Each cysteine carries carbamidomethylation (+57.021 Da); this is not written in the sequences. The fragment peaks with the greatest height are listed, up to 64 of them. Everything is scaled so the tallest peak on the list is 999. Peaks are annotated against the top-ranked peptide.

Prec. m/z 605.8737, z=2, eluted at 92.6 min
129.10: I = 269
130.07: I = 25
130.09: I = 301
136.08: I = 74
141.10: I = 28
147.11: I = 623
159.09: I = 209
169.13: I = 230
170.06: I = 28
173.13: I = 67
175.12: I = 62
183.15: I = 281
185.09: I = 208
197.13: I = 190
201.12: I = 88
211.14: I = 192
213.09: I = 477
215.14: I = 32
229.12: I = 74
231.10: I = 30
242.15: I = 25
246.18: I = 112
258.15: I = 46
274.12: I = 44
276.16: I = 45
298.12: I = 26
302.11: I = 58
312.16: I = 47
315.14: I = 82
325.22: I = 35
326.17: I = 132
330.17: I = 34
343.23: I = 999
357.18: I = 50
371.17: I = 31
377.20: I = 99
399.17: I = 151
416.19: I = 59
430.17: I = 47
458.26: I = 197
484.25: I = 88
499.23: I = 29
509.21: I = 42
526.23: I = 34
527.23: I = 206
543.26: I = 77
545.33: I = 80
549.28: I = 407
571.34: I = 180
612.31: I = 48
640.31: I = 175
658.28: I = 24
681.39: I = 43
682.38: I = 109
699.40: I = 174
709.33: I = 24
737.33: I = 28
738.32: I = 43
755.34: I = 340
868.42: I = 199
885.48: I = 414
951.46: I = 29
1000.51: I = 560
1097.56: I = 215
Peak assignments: none made
Proposed peptide: none found

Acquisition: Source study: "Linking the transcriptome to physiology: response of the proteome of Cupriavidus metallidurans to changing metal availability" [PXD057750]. Species sampled: Cupriavidus metallidurans CH34. Recorded for this sample: medium: Tris-buffered mineral salt medium with sodium gluconate. The proteins were cleaved with trypsin. Precursors were fragmented using HCD; instrument: Orbitrap Exploris 480.